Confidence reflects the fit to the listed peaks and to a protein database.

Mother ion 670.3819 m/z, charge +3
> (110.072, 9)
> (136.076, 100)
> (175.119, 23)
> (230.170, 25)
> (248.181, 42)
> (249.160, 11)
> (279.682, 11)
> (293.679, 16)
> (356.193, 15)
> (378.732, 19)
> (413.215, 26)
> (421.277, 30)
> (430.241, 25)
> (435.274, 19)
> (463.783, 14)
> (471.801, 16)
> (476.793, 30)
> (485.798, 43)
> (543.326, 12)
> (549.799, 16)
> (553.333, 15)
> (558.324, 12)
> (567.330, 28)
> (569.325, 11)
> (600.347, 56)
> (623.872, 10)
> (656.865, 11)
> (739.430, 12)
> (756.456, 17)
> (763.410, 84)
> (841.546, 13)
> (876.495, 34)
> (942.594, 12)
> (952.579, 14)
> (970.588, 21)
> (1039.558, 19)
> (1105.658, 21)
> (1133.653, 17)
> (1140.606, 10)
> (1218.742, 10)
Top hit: (tmt)-RAEIGLTYIYGIGPTR (confidence 99%)
Molecular formula: C89[13C]4H150N23[15N]O25; Matched intensity: 79%; Backbone bonds with an ion: 10 of 15; Protein: Small ribosomal subunit protein uS13 (rpsM, Q31L28); Measured neutral mass: 2008.124 Da
Annotated peaks:
175.119 → y1+ +R
430.241 → y4+ +GPT
543.326 → y5+ +I
600.347 → y6+ +G
763.410 → y7+ +Y
876.495 → y8+ +I
1039.558 → y9+ +Y
1140.606 → y10+ +T
293.679 → b3++ +(tmt)-RAE
756.456 → b5+ +IG
378.732 → b5++
435.274 → b6++ +L
970.588 → b7+ +T
485.798 → b7++
1133.653 → b8+ +Y
567.330 → b8++
623.872 → b9++ +I
356.193 → y3-NH3+
413.215 → y4-NH3+
569.325 → b3-NH3+
739.430 → b5-NH3+
952.579 → b7-H2O+
476.793 → b7-H2O++
558.324 → b8-H2O++
942.594 → a7+
1105.658 → a8+
136.076 → immonium Y
230.170 → tag ion

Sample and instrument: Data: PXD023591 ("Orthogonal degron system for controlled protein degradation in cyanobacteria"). The biological source of the sample is Synechococcus elongatus PCC 7942 = FACHB-805. Conditions of this sample: strain: PCC 7942; method: TMT labelling, nanoLC-MS/MS Q Exactive HF-X, HCD DDA; mixed conditions: uninduced, 2 h induced, 4 h induced degron system (3 replicates each). Proteolytic enzyme: trypsin.